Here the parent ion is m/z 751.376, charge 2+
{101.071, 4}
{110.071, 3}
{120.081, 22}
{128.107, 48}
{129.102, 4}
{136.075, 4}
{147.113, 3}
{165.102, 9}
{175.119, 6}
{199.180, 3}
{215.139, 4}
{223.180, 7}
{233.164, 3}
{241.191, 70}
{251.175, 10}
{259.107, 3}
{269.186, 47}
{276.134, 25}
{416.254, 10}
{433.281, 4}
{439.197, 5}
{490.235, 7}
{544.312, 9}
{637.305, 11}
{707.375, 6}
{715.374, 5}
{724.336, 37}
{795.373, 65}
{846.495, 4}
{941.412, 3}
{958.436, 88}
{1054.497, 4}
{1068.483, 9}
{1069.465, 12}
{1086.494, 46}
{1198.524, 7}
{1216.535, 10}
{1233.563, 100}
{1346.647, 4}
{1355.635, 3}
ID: [Acetyl]-LIFQYASFNNSR (favoured, 80%); alternatively anything else (outside chance, 20%)
Explained peaks:
101.071	Q immonium
120.081	F immonium
128.107	a1
136.075	Y immonium
175.119	y1
241.191	a2
251.175	b2-H2O
269.186	b2
276.134	int. FQ
416.254	b3
439.197	int. FQY
490.235	y4
544.312	b4
637.305	y5
707.375	b5
724.336	y6
795.373	y7
941.412	y8-NH3
958.436	y8
1068.483	y9-H2O
1069.465	y9-NH3
1086.494	y9
1216.535	y10-NH3
1233.563	y10
1346.647	y11

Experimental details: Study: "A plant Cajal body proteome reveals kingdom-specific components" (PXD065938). The sample was prepared from Nicotiana benthamiana. Conditions of this sample: material: leaf nuclear fractions and isolated Cajal bodies; extract: fluorescence-activated sorted nuclei and particles, crosslink reversed; method: label-free, Orbitrap Exploris 480, top20 HCD; pooled peak list. Protease: trypsin. Where isotope peaks gave a fragment's charge, it was converted to its singly charged m/z.